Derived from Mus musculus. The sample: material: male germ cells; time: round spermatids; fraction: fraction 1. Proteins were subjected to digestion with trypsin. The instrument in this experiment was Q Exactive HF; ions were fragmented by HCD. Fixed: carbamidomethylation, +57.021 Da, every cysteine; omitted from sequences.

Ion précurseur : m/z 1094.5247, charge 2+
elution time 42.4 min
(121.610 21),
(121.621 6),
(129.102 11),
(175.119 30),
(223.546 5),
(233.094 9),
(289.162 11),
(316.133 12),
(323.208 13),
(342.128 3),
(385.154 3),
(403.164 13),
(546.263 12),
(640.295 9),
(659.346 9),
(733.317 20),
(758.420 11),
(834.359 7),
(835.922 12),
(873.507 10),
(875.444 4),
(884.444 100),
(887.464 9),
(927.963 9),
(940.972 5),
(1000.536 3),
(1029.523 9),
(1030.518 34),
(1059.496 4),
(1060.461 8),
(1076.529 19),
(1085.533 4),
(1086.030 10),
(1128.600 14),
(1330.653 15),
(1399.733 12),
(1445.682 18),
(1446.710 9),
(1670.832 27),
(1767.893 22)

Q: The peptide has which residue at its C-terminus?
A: It is arginine (R).

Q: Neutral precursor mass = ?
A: The neutral mass is 2187.035 Da, from (m/z − 1.00728) × 2.

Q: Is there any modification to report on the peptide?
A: Modifications to report: none.

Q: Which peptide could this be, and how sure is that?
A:
1. MTTSPPKDSDQLEVIQENR (99%)

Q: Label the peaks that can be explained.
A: 175.119 [y1], 233.094 [b2], 289.162 [y2], 316.133 [b3-H2O], 323.208 [internal PPK], 403.164 [b4-H2O], 546.263 [y4], 640.295 [internal PPKDSD], 659.346 [y5], 758.420 [y6], 835.922 [y14++], 875.444 [y15-H2O++], 884.444 [y15++], 887.464 [y7], 927.963 [y16++], 1000.536 [y8], 1060.461 [b10], 1085.533 [precursor-H2O++], 1086.030 [precursor-NH3++], 1128.600 [y9], 1330.653 [y11], 1445.682 [y12], 1670.832 [y14], 1767.893 [y15]

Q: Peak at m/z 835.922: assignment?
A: The signal at m/z 835.922 is annotated y14++: the last 14 residues (PKDSDQLEVIQENR), charge 2+.

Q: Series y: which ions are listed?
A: y1, y2, y4, y5, y6, y7, y8, y9, y11, y12, y14, y15 and y16.